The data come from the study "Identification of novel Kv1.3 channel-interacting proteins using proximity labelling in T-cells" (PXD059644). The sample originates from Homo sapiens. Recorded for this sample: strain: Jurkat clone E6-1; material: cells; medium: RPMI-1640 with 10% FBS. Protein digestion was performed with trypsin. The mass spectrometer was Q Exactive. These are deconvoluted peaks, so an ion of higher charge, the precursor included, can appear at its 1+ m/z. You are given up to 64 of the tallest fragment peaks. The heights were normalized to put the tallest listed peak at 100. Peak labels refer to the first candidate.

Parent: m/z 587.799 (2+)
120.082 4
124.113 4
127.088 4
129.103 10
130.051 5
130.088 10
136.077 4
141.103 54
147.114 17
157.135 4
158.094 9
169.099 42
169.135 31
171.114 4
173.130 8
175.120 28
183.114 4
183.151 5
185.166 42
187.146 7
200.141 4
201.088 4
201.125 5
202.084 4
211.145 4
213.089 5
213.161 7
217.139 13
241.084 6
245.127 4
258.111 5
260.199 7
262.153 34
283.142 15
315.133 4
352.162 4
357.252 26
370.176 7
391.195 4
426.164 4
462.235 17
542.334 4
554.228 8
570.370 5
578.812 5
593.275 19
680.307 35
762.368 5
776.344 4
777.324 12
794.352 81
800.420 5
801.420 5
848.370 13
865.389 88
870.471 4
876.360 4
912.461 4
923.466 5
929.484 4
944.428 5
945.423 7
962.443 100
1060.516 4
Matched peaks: y9 = 962.443, y8 = 865.389, y7 = 794.352, internal-PA-CO = 141.103, internal-PA = 169.099, a2 = 185.166, y6 = 680.307, y2 = 262.153, y1 = 175.120, y5 = 593.275, y4 = 462.235, internal-PAN = 283.142, y8-NH3 = 848.370, y7-NH3 = 777.324, y1-NH3 = 158.094, b2 = 213.161, internal-PANS = 370.176, y9-NH3 = 945.423, internal-LP-CO = 183.151, y9-H2O = 944.428, y2-NH3 = 245.127, y3 = 391.195, internal-LP = 211.145, internal-NS = 202.084, y7-H2O = 776.344, internal-AE = 201.088
Call: VLPANSMAESR (firm)
PTMs: none | Chemical formula: C48H83N15O17S | Calculated monoisotopic mass: 1173.5812 Da | Explained intensity: 71% | Bond coverage: 9 of 10 | Source protein: Plasma membrane calcium-transporting ATPase 4 (ATP2B4, P23634) | Protein positions: 8-18 | Taxon: Homo sapiens | Neutral mass: 1173.583 Da